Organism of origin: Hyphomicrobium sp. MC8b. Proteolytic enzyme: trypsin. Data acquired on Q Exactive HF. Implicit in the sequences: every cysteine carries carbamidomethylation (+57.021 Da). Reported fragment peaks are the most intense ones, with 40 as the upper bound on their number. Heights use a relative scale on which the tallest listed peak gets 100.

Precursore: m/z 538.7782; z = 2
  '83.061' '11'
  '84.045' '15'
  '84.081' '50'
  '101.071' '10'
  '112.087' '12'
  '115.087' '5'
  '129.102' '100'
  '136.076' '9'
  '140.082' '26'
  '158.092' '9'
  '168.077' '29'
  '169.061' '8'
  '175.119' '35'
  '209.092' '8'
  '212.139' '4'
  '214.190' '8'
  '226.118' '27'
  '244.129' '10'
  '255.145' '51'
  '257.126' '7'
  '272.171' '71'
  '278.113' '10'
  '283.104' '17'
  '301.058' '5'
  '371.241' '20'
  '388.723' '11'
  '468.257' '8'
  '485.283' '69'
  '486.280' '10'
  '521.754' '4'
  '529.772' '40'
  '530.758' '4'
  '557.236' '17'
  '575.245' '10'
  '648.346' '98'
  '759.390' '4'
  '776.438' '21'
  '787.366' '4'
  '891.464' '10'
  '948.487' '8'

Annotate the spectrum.
84.045  immonium Q-NH3
84.081  immonium K-NH3
101.071  a1
112.087  immonium R-NH3
136.076  immonium Y
158.092  a2
168.077  b2-H2O
169.061  b2-NH3
175.119  y1
244.129  int(DK)
255.145  y2-NH3
272.171  y2
278.113  int(YN)
283.104  b3-H2O
371.241  y3
388.723  y6^2
468.257  y4-NH3
485.283  y4
529.772  prec-H2O^2
575.245  b5-NH3
648.346  y5
776.438  y6
787.366  b7-H2O
891.464  y7
948.487  y8

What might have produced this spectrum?
#1 QGDKYNVPR (99%)

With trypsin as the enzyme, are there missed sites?
The sequence shows 1: after K4.